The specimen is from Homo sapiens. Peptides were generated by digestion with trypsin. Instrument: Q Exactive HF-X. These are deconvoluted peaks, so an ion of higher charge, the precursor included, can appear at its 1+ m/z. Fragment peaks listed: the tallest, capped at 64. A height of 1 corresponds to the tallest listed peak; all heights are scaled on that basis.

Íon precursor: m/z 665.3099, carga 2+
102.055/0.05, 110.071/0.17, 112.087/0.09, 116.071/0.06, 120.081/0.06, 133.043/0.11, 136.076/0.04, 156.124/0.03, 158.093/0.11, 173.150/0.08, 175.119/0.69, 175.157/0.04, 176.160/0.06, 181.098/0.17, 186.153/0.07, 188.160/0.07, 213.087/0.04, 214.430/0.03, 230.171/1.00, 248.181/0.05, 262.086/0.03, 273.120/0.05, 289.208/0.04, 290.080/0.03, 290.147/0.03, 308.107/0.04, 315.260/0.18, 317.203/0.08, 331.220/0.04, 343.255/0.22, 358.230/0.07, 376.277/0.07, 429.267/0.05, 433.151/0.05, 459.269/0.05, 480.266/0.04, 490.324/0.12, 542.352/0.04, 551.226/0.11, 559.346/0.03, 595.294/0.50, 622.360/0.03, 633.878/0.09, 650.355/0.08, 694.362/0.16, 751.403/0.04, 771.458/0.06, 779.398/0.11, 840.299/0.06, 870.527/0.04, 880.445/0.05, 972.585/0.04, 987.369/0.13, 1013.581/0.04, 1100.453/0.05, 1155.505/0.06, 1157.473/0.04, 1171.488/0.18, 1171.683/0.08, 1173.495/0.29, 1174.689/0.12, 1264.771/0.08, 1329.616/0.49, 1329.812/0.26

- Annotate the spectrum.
  - 175.119: y1
- 290.147: y2
- 551.226: y4
- 840.299: y6
- 987.369: y7
- 343.255: b1
- 490.324: b2
- 650.355: b3
- 779.398: b4
- 880.445: b5
- 1155.505: b7
- 158.093: y1-NH3
- 273.120: y2-NH3
- 433.151: y3-NH3
- 315.260: a1
- 622.360: a3
- 751.403: a4
- 1329.616: parent
- 102.055: Imm-E
- 112.087: Imm-R-NH3
- 120.081: Imm-F
- 133.043: Imm-C(cam)
- 230.171: tag ion

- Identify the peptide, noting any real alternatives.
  {"(+229.16)-LFC(+57.02)ETC(+57.02)DR": "99%"}

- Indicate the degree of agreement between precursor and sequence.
  From the calculated m/z, 665.3101, an error of -0.3 ppm follows.

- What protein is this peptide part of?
  E3 ubiquitin-protein ligase TRIM33 (TRIM33, Q9UPN9), residues 286 to 293.

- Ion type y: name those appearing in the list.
  y1, y2, y4, y6 and y7.